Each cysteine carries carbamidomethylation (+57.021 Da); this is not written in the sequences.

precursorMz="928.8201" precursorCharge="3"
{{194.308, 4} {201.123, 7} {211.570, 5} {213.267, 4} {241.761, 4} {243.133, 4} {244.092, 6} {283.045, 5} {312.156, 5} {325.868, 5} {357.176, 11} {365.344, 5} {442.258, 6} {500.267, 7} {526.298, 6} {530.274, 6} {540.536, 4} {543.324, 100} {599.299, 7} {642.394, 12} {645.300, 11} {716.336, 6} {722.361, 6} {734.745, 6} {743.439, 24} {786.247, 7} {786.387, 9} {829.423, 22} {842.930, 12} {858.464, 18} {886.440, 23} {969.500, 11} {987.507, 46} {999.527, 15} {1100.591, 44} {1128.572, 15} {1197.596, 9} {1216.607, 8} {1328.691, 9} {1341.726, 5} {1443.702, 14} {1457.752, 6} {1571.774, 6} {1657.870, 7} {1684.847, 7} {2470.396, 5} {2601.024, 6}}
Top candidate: REMLDALGLESIDQLIEDTVPASIR - very high
Modifications: none
Elemental formula: C119H202N32O42S
Theoretical neutral mass: 2783.4375 Da
Mass error: +0.3 ppm
Share of listed intensity explained: 84%
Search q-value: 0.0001
Source protein: Glycine cleavage system P protein (GLDC, A0A671UIU6)
Protein positions: 89-113
Stretches of unproven order: R1-L4, S11-I12, P21-R25
What each peak is: y5 = 543.324 | y9 = 987.507 | y10 = 1100.591 | y7 = 743.439 | b8 = 886.440 | b7 = 829.423 | y8 = 858.464 | b9 = 999.527 | b10 = 1128.572 | b13 = 1443.702 | b15^2+ = 842.930 | y6 = 642.394 | y9-H2O = 969.500 | internal-IDQ = 357.176 | b5 = 645.300 | b12 = 1328.691 | b11-H2O = 1197.596 | b14^2+ = 786.387 | b15 = 1684.847 | b9^2+ = 500.267 | b11-H2O^2+ = 599.299 | internal-SI = 201.123 | b4 = 530.274 | y5-NH3 = 526.298 | internal-DQ = 244.092 | b14 = 1571.774 | b6 = 716.336 | b13^2+ = 722.361 | y12 = 1341.726 | internal-LE = 243.133

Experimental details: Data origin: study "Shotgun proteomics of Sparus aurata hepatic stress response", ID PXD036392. Sample origin: Sparus aurata. The protein sample was treated with trypsin for digestion. The instrument used was Q Exactive.